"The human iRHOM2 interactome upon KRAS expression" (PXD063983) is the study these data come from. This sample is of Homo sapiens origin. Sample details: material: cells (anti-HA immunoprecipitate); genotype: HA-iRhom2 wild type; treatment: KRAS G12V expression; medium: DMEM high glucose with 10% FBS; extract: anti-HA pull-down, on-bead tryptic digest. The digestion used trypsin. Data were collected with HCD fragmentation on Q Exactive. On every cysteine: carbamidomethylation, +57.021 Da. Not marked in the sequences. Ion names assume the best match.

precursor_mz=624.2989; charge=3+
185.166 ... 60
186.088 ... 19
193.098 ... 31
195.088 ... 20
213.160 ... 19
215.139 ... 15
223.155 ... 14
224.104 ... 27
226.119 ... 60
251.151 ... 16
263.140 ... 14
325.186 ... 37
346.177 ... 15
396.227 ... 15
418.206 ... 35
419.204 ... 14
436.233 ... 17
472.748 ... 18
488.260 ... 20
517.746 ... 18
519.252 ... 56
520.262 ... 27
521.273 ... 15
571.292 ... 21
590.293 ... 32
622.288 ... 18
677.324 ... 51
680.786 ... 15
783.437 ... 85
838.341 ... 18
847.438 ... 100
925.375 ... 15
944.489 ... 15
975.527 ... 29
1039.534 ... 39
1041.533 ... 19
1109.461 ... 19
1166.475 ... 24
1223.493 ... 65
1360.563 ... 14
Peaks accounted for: none
Proposed sequence: no peptide assigned
Measured neutral mass: 1869.875 Da